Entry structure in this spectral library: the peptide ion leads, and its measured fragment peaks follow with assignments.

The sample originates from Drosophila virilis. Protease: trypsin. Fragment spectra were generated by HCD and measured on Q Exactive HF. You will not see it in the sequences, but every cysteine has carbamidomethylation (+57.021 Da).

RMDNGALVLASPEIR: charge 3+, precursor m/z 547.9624
119.00 : 21
120.08 : 13
123.99 : 5
125.07 : 5
129.10 : 6
133.09 : 18
134.98 : 5
134.99 : 100
136.08 : 5
137.01 : 5
144.05 : 11
153.00 : 55
159.09 : 14
160.04 : 12
175.12 : 12 y1
176.02 : 5
178.05 : 15
187.03 : 6
187.14 : 13
191.09 : 20
194.03 : 6
205.03 : 22
210.03 : 31
212.02 : 15
212.04 : 15
220.93 : 18
236.04 : 6
239.02 : 5
242.00 : 98
248.96 : 14
249.10 : 5
256.14 : 5
264.95 : 7
269.16 : 6
288.20 : 14 y2
290.97 : 5
293.95 : 6
303.42 : 22
311.96 : 39
325.06 : 6
337.98 : 15
368.98 : 7
374.25 : 12
395.00 : 19
503.92 : 6
514.30 : 22 y4
537.31 : 7
574.24 : 11 b5
601.33 : 31 y5
617.28 : 11 a6
645.28 : 53 b6
672.37 : 60 y6
730.37 : 18 a7
758.36 : 66 b7
767.43 : 4 y7-H2O
781.38 : 6
785.45 : 47 y7
829.44 : 22 a8
857.44 : 40 b8
884.52 : 12 y8
1011.48 : 15
1013.47 : 5
1124.55 : 5
1227.60 : 5
Estimated probability: 99%

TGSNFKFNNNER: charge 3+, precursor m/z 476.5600
101.02 : 4
103.02 : 4
110.07 : 5
120.08 : 24 F immonium
127.03 : 3
129.04 : 12
129.05 : 6
129.10 : 53
131.08 : 7 a2
136.08 : 4
143.60 : 4
145.03 : 5
145.04 : 45
159.08 : 18 b2
160.04 : 5
169.13 : 26
175.12 : 7 y1
176.02 : 7
176.04 : 3
178.05 : 16
192.02 : 21
194.03 : 4
197.04 : 12
198.52 : 4
202.08 : 6
205.02 : 4
207.11 : 83
210.03 : 7
212.74 : 3
217.66 : 4
220.05 : 6
226.16 : 13
235.11 : 5
236.53 : 3
264.96 : 5
265.07 : 4
265.96 : 5
278.91 : 4
303.41 : 11
303.45 : 15
359.19 : 100
377.20 : 7
432.72 : 5
461.23 : 12 y7²⁺
461.74 : 4
479.26 : 27
492.22 : 29
503.44 : 3
532.25 : 6 y4
534.76 : 4 y8²⁺
620.32 : 22
646.29 : 14 y5
655.30 : 5 y11-NH3²⁺
663.81 : 5 y11²⁺
664.32 : 6 y11²⁺ iso1
717.37 : 75
761.39 : 6
762.40 : 4
776.34 : 4 y6-NH3
793.36 : 36 y6
794.35 : 7
921.45 : 15 y7
957.51 : 15
958.53 : 6
Estimated probability: 99%

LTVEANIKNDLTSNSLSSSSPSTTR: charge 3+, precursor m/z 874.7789
187.14 : 4 a2
187.90 : 2
194.76 : 3
197.13 : 4 b2-H2O
201.12 : 5 int(TV)
202.08 : 3 int(SN)
210.03 : 12
212.04 : 5
215.14 : 6 b2
273.70 : 4
296.20 : 12 b3-H2O
303.42 : 38
329.44 : 3
491.64 : 3
561.30 : 26 y5
628.33 : 4 b6
648.33 : 20 y6
724.38 : 4 b7-NH3
735.36 : 27 y7
749.88 : 3
769.42 : 3
791.90 : 6 b15-H2O²⁺
792.42 : 3
801.43 : 3
822.40 : 40 y8
909.43 : 100 y9
1022.51 : 34 y10
1098.57 : 10 b10
1109.54 : 12 y11
1155.58 : 4
1211.67 : 3 b11
1223.60 : 5 y12
1310.63 : 5 y13
Estimated probability: 99%